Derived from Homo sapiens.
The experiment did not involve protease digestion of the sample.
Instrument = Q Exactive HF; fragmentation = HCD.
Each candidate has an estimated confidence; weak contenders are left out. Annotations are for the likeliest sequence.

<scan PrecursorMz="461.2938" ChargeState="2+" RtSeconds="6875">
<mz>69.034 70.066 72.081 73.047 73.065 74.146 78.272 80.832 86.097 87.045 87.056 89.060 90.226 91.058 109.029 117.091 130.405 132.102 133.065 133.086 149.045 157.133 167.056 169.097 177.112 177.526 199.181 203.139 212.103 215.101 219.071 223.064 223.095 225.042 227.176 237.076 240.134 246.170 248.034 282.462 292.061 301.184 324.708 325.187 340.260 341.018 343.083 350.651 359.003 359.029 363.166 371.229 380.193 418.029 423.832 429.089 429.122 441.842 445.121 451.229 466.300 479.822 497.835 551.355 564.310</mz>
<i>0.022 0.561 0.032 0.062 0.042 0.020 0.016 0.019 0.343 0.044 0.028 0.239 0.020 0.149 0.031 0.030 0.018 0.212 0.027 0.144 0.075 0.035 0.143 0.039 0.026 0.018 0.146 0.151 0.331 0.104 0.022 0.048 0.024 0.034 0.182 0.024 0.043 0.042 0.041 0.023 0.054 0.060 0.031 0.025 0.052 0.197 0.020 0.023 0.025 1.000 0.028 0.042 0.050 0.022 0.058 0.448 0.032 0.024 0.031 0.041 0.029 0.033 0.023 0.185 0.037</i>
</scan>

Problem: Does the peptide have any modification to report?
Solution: No, nothing to report.

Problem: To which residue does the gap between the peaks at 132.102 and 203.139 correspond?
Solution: Difference 71.037, in line with alanine (A) (residue mass 71.037).

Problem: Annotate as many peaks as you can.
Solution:
ion	m/z
y(1)	132.10
y(2)	203.14
y(4)	371.23
b(2)	227.18
b(3)	340.26
b(5)	551.36
a(2)	199.18
internal PAA	240.13
internal IPN	325.19
internal PNPA	380.19
internal PNPAA	451.23
immonium P	70.07
immonium L/I	86.10
immonium N	87.06

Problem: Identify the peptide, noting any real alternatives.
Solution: IIIPNPAAL, 0.95